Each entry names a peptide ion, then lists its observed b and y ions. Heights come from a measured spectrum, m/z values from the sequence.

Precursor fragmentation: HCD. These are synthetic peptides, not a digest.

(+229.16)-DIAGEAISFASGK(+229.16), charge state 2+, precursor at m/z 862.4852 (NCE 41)
	345.197; 100% b1
	376.276; 15% y1
	433.297; 22% y2
	458.281; 36% b2
	520.329; 29% y3
	529.318; 27% b3
	586.340; 20% b4
	591.366; 21% y4
	715.382; 60% b5
	738.435; 13% y5
	786.419; 49% b6
	825.467; 28% y6
	899.504; 17% b7
	938.551; 8% y7
	986.536; 10% b8
	1009.588; 7% y8
	1133.604; 2% b9
	1138.631; 2% y9
	1195.652; 5% y10
	1204.641; 3% b10
	1266.689; 4% y11
	1291.673; 1% b11
	1379.773; 2% y12

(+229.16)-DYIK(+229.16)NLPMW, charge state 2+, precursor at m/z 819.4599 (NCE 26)
	336.138; 5% y2
	345.197; 10% b1
	433.190; 25% y3
	489.805; 5% b4++
	508.260; 7% b2
	546.274; 3% y4
	546.826; 19% b5++
	603.368; 100% b6++
	621.345; 8% b3
	651.895; 12% b7++
	717.415; 70% b8++
	978.602; 5% b4
	1017.575; 9% y6
	1092.645; 13% b5
	1130.659; 3% y7
	1205.729; 39% b6
	1293.723; 10% y8

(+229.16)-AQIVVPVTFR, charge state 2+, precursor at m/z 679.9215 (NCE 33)
	175.119; 88% y1
	301.207; 100% b1
	322.187; 12% y2
	423.235; 8% y3
	429.266; 91% b2
	522.303; 1% y4
	542.350; 58% b3
	619.356; 39% y5
	641.418; 73% b4
	718.425; 19% y6
	740.487; 90% b5
	817.493; 27% y7
	837.540; 2% b6
	930.577; 18% y8
	936.608; 9% b7
	1037.656; 6% b8
	1058.636; 23% y9
	1184.724; 4% b9

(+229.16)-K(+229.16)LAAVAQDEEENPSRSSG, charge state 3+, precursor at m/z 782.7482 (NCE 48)
	250.103; 2% y3
	294.218; 30% b1++
	350.760; 48% b2++
	386.278; 100% b3++
	406.204; 4% y4
	421.797; 63% b4++
	471.331; 21% b5++
	493.237; 3% y5
	506.850; 7% b6++
	570.879; 4% b7++
	587.428; 20% b1
	590.289; 18% y6
	628.392; 11% b8++
	692.914; 2% b9++
	700.512; 10% b2
	704.332; 11% y7
	771.549; 14% b3
	833.375; 5% y8
	842.586; 11% b4
	941.655; 3% b5
	962.417; 3% y9
	1012.692; 1% b6
	1091.460; 5% y10
	1206.487; 2% y11
	1405.583; 1% y13

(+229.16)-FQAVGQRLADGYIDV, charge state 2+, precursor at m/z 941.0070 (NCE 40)
	118.086; 4% y1
	233.113; 14% y2
	346.197; 3% y3
	377.239; 82% b1
	505.297; 87% b2
	508.796; 29% b7++
	565.338; 8% b8++
	576.334; 90% b3
	600.856; 12% b9++
	658.370; 100% b10++
	675.403; 84% b4
	686.880; 18% b11++
	732.424; 25% b5
	768.412; 12% b12++
	824.954; 4% b13++
	860.483; 26% b6
	882.468; 10% b14++
	1206.611; 7% y11
	1305.680; 4% y12
	1315.732; 8% b10
	1372.753; 3% b11
	1376.717; 6% y13
	1504.775; 4% y14
	1535.817; 4% b12

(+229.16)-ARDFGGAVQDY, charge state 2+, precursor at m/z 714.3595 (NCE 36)
	182.081; 41% y1
	297.108; 14% y2
	301.207; 5% b1
	388.716; 5% b5++
	417.227; 24% b6++
	425.167; 7% y3
	452.746; 64% b7++
	457.308; 7% b2
	502.280; 35% b8++
	566.309; 52% b9++
	572.335; 21% b3
	623.823; 96% b10++
	776.425; 5% b5
	833.447; 29% b6
	904.484; 100% b7
	1003.552; 50% b8
	1131.611; 12% b9
	1246.638; 8% b10

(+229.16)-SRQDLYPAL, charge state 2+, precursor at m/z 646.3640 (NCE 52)
	132.102; 3% y1
	203.139; 5% y2
	300.192; 4% y3
	317.202; 6% b1
	358.698; 100% b4++
	415.240; 3% b5++
	473.303; 11% b2
	601.362; 3% b3
	716.389; 18% b4
	829.473; 2% b5

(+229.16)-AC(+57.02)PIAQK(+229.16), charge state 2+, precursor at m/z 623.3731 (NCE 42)
	301.207; 37% b1
	376.276; 100% y1
	461.238; 33% b2
	504.334; 25% y2
	558.291; 19% b3
	575.371; 48% y3
	671.375; 21% b4
	742.412; 22% b5
	785.508; 28% y5

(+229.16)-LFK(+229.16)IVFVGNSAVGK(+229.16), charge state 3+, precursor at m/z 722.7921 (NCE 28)
	343.254; 8% b1
	376.276; 14% y1
	424.294; 7% b3++
	433.297; 57% y2
	480.836; 18% b4++
	490.323; 3% b2
	530.370; 63% b5++
	532.366; 45% y3
	603.403; 32% y4
	603.904; 54% b6++
	653.439; 100% b7++
	681.949; 33% b8++
	690.435; 21% y5
	738.971; 43% b9++
	782.487; 48% b10++
	818.005; 53% b11++
	839.027; 4% y12++
	861.499; 40% y7
	867.540; 42% b12++
	896.050; 7% b13++
	912.561; 8% y13++
	960.568; 13% y8
	1107.636; 12% y9

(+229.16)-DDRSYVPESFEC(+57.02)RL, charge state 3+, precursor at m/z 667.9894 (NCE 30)
	345.197; 33% b1
	448.234; 67% y3
	483.248; 67% b6++
	519.240; 33% y8++
	596.296; 33% b8++
	777.867; 100% b11++
	829.386; 33% y13++
	1037.472; 67% y8